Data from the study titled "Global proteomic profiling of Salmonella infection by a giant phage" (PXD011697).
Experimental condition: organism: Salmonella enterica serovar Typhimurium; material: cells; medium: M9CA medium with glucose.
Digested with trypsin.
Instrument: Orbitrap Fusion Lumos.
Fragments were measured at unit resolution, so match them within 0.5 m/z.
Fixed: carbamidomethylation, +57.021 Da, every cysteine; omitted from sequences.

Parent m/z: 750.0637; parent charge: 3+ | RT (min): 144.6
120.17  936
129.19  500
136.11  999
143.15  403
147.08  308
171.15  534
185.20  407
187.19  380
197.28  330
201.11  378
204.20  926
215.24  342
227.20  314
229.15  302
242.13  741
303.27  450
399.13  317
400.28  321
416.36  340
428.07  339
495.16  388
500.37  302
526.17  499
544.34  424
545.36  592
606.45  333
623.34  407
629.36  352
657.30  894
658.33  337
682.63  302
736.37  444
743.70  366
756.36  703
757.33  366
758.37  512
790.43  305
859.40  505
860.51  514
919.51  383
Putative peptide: no confident match
Observed mass: 2247.169 Da